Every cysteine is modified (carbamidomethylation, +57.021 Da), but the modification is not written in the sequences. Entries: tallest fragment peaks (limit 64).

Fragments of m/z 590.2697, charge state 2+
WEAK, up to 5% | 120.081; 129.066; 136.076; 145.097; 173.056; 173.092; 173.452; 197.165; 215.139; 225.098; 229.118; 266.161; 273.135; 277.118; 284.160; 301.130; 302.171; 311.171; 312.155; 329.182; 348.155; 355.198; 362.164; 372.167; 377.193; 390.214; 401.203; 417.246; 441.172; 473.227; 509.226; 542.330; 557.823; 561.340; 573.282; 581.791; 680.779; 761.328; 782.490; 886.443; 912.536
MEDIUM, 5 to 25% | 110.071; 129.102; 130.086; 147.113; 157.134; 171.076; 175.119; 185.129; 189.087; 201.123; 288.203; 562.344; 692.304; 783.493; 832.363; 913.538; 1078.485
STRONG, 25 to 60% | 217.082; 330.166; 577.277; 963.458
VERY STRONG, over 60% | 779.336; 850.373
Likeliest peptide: TDLASDCELR [99%]
Chemical formula: C46H78N14O20S
Theoretical neutral mass: 1178.5238 Da
Matched intensity: 70%
Cleavages seen: 9 of 9
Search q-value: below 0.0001
Source protein: Oligoendopeptidase F (SMUL_2275, A0AA86APZ7)
Species: Sulfurospirillum multivorans
Measured neutral mass: 1178.525 Da
Fragment matches: {"internal LA-CO": 157.134, "y1": 175.119, "internal LA": 185.129, "a2": 189.087, "internal DL-CO": 201.123, "b2": 217.082, "internal DL": 229.118, "y2": 288.203, "a3": 302.171, "b3-H2O": 312.155, "b3": 330.166, "b4": 401.203, "y3": 417.246, "y8-H2O 2+": 473.227, "y4": 577.277, "y5": 692.304, "y6-H2O": 761.328, "y6": 779.336, "y7-H2O": 832.363, "y7": 850.373, "y8": 963.458, "y9": 1078.485}

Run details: Organisms in this study: Sulfurospirillum multivorans and Sulfurospirillum cavolei NBRC 109482. Digest: trypsin. Note that the data were acquired on Orbitrap Fusion with HCD fragmentation.